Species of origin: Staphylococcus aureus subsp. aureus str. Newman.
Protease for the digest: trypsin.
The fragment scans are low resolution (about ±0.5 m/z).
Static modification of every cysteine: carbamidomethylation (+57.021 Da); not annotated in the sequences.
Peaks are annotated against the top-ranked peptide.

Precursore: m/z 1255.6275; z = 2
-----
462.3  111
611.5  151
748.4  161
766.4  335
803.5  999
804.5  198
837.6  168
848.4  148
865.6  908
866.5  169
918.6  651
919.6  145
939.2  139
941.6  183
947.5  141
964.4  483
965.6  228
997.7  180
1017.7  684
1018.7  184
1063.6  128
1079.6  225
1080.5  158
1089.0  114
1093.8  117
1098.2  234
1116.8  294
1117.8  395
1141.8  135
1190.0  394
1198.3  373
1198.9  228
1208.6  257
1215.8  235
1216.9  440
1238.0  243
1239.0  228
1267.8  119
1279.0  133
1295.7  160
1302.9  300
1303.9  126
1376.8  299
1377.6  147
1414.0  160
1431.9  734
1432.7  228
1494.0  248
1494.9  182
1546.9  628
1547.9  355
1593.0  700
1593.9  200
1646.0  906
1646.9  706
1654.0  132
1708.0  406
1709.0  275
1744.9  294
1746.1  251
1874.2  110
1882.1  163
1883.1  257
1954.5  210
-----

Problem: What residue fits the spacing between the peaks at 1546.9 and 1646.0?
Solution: The separation is 99.1, consistent with valine (V) at residue mass 99.1.

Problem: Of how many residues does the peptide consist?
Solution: The peptide is 24 residues long.

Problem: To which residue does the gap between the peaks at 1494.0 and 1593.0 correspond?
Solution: Between the peaks lies a gap of 99.0, matching valine (V), for which the residue mass is 99.1.

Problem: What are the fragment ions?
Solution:
462.3 y4
803.5 y7
918.6 y8
1017.7 y9
1116.8 y10
1215.8 y11
1302.9 y12
1431.9 y13
1546.9 y14
1646.0 y15
1744.9 y16
1882.1 y17
941.6 y17²⁺
1098.2 y21²⁺
1141.8 y22²⁺
1198.3 y23²⁺
766.4 b8
865.6 b9
964.4 b10
1079.6 b11
1208.6 b12
1295.7 b13
1494.0 b15
1593.0 b16
1708.0 b17
611.5 b7-H2O
748.4 b8-H2O
848.4 b9-NH3
947.5 b10-NH3
1376.8 b14-H2O
837.6 a9
804.5 y7 isotope
866.5 b9 isotope
919.6 y8 isotope
965.6 b10 isotope
1018.7 y9 isotope
1080.5 b11 isotope
1303.9 y12 isotope
1377.6 b14-H2O isotope
1432.7 y13 isotope
1494.9 b15 isotope
1547.9 y14 isotope
1593.9 b16 isotope
1646.9 y15 isotope
1709.0 b17 isotope

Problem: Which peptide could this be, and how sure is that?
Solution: DLSNAGAHVVDESVVVDNNIVTSR - secure, 99%